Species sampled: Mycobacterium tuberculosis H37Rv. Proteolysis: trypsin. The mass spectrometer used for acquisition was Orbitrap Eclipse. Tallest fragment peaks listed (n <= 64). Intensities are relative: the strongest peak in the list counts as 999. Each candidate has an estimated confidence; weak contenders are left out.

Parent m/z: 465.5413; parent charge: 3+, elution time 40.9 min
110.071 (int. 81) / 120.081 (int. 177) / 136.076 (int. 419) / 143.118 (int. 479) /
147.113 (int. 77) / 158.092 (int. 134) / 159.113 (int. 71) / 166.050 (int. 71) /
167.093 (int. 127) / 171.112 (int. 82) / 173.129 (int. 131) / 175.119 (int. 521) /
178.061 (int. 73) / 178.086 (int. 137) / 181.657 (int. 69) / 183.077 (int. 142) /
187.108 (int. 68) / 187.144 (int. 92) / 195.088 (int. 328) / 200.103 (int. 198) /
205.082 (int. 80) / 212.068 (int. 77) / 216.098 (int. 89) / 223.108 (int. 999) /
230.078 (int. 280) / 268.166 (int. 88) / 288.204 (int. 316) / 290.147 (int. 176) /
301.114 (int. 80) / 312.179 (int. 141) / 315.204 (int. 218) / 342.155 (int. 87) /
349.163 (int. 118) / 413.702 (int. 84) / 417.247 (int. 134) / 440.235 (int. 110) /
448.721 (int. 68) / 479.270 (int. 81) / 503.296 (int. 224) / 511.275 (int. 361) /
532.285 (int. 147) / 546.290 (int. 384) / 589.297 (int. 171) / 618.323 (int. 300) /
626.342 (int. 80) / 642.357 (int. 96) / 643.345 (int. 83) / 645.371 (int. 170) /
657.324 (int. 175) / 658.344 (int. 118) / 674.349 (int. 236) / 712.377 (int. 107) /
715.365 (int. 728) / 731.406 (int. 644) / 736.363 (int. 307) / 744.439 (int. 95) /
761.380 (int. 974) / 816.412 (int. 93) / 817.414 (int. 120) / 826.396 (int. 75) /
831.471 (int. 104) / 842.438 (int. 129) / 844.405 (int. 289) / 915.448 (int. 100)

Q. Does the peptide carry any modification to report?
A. No, there is none to report.

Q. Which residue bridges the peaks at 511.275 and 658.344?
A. The gap equals 147.069 and corresponds to phenylalanine (F), which has a residue mass of 147.068.

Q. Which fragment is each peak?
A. 175.119 = y1; 312.179 = y2; 440.235 = y3; 511.275 = y4; 658.344 = y5; 715.365 = y6; 844.405 = y7; 915.448 = y8; 158.092 = y1-NH3; 826.396 = y7-H2O; 413.702 = y7-H2O++; 223.108 = a2; 301.114 = internal DNA; 110.071 = imm H; 120.081 = imm F; 136.076 = imm Y

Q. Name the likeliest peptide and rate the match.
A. SYDNAEGFAQHR
Confidence in the match: 0.99

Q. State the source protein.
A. Probable acyl-CoA dehydrogenase FadE31 (fadE31, I6YGH7), residues 31 to 42.

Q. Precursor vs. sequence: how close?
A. Theoretical m/z = 465.5410, thus error = +0.7 ppm.

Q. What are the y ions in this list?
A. y1, y2, y3, y4, y5, y6, y7 and y8.

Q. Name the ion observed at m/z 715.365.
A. The m/z 715.365 peak is y6, meaning the last 6 residues (GFAQHR), charge 1+.